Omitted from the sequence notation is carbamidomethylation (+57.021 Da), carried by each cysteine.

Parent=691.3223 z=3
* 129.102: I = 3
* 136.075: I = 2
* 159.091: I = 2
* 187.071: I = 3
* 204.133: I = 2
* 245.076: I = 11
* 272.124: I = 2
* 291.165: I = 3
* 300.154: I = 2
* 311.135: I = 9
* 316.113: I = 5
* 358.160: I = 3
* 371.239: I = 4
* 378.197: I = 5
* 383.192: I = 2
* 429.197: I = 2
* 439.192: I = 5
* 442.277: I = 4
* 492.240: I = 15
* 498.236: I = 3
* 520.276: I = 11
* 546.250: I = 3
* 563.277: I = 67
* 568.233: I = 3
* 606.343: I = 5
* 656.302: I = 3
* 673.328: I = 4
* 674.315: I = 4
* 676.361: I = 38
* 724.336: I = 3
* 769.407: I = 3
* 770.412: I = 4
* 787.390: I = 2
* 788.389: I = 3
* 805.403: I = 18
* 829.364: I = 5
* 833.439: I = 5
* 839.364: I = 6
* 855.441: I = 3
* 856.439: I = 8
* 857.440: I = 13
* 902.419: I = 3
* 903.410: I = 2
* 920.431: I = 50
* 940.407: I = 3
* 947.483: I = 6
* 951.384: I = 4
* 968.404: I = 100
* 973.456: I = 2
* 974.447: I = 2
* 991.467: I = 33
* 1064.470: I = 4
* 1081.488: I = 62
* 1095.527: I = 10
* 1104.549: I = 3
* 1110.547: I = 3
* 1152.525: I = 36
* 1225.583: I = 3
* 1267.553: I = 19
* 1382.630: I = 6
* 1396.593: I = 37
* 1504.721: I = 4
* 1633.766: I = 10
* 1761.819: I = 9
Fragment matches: {"204.133": "y2+ +GK", "291.165": "y3+ +S", "378.197": "y4+ +S", "492.240": "y5+ +N", "563.277": "y6+ +A", "676.361": "y7+ +I", "805.403": "y8+ +E", "920.431": "y9+ +D", "991.467": "y10+ +A", "1104.549": "y11+ +L", "1504.721": "y14+ +RDE", "1633.766": "y15+ +E", "1761.819": "y16+ +Q", "311.135": "b3+ +(pyro)-QAQ", "439.192": "b4+ +Q", "568.233": "b5+ +E", "724.336": "b6+ +R", "839.364": "b7+ +D", "968.404": "b8+ +E", "1081.488": "b9+ +L", "1152.525": "b10+ +A", "1267.553": "b11+ +D", "1396.593": "b12+ +E", "129.102": "y1-H2O+", "546.250": "y6-NH3+", "787.390": "y8-H2O+", "902.419": "y9-H2O+", "903.410": "y9-NH3+", "973.456": "y10-H2O+", "974.447": "y10-NH3+", "951.384": "b8-NH3+", "1064.470": "b9-NH3+", "940.407": "a8+", "187.071": "int(AD)", "245.076": "int(DE)", "300.154": "int(LAD)", "316.113": "int(ADE)", "358.160": "int(DEL)", "429.197": "int(DELA)"}
Proposed peptide: (pyro)-QAQQERDELADEIANSSGK
Confidence in the match: near certain, 99%
Modifications: cyclisation to pyroglutamate on the N-terminus
Elemental formula: C83H134N26O36
Share of listed intensity explained: 84%
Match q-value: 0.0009
From protein: Myosin-9 (Myh9, Q8VDD5)
Location: 1698-1716
Protein's organism: Mus musculus
Stretches of unproven order: Q1-Q3, G18-K19

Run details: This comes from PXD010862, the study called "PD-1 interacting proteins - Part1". Biological source: Mus musculus. Conditions of this sample: material: CD4+ effector T cells; extract: Strep-Tactin affinity purification of PD-1 complexes. Protease for the digest: trypsin. These spectra were measured on Orbitrap Fusion Lumos. These are deconvoluted peaks, so an ion of higher charge, the precursor included, can appear at its 1+ m/z.